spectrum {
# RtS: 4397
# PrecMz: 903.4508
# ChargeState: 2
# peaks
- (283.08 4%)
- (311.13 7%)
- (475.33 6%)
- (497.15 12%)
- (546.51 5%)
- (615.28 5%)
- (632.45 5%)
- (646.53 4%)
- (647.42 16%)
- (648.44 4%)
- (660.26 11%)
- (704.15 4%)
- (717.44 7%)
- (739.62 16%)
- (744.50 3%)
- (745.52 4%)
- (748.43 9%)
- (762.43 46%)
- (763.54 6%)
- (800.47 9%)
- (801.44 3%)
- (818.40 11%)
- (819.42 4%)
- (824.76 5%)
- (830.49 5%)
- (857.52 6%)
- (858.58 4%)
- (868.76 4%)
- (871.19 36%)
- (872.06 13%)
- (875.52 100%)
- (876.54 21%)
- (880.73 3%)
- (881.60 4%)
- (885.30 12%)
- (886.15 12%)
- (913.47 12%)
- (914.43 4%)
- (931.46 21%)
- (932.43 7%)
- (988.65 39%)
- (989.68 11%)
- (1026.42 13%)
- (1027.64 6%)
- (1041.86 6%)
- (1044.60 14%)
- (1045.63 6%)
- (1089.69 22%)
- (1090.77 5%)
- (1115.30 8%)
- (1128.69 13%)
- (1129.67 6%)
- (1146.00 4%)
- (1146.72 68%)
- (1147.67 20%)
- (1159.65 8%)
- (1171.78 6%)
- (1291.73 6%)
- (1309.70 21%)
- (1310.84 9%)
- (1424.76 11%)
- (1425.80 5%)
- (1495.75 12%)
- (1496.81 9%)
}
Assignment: YFADYGTILDTANTLK
Estimated confidence: 0.99
PTMs: none
Chemical formula: C83H124N18O27
Calculated mass: 1804.8883 Da
Bond coverage: 11 of 15
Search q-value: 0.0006
Taxon: Butyrivibrio fibrisolvens
Order taken from the database: Y1-F2, N13-K16
Ion assignments: a2 (283.08), b2 (311.13), y4 (475.33), b4 (497.15), y5 (546.51), a5 (632.45), y6 (647.42), y6 isotope (648.44), b5 (660.26), b6 (717.44), y14-H2O++ (739.62), y7-H2O (744.50), y14++ (748.43), y7 (762.43), y7 isotope (763.54), b7-H2O (800.47), b7-H2O isotope (801.44), b7 (818.40), b7 isotope (819.42), y8-H2O (857.52), y8 (875.52), y8 isotope (876.54), b8-H2O (913.47), b8 (931.46), b8 isotope (932.43), y9 (988.65), y9 isotope (989.68), b9 (1044.60), b9 isotope (1045.63), y10 (1089.69), y10 isotope (1090.77), y11-H2O (1128.69), y11 (1146.72), y11 isotope (1147.67), b10 (1159.65), y12-H2O (1291.73), y12 (1309.70), y12 isotope (1310.84), y13 (1424.76), y13 isotope (1425.80), y14 (1495.75), y14 isotope (1496.81)

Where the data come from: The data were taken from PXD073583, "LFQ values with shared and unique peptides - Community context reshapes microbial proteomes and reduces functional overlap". Recorded for this sample: medium: YCFA medium. Cleaved with trypsin. Spectra were acquired by CID fragmentation. Expect fragment mass errors of up to 0.5 m/z.